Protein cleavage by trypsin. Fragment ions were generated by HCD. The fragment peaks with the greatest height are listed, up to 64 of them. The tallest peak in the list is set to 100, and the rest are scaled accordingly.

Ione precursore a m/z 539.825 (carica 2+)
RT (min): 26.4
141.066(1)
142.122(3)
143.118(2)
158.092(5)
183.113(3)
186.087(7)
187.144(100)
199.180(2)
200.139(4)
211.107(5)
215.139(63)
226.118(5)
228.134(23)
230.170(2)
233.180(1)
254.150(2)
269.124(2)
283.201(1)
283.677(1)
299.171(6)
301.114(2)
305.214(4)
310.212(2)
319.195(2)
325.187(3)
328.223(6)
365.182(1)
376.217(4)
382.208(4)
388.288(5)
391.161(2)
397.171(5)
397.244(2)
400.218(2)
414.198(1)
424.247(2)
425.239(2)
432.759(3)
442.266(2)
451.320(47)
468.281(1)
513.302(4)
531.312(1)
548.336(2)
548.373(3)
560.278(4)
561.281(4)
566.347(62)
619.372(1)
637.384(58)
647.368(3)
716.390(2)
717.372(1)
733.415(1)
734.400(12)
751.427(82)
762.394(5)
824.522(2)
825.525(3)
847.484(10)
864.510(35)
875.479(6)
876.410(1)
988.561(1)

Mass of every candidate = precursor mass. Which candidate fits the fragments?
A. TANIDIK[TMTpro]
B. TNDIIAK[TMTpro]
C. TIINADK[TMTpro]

C
b and y ions matched to peaks: 2 for A, 1 for B and 11 for C.

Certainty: 98%
Peaks accounted for: int NA-28 (158.092), int NA (186.087), a2 (187.144), int IN-28 (200.139), b2 (215.139), int IN (228.134), int INA (299.171), int NAD (301.114), intact tag (305.214), b3-18 (310.212), b3 (328.223), y4^2+ (376.217), int INAD (414.198), y5-17^2+ (424.247), b4-17 (425.239), y5^2+ (432.759), b4 (442.266), y1 (451.320), b5 (513.302), parent-17^2+ (531.312), y2-18 (548.336), y2 (566.347), y3-18 (619.372), y3 (637.384), y4-18 (733.415), y4-17 (734.400), y4 (751.427), y5-17 (847.484), y5 (864.510)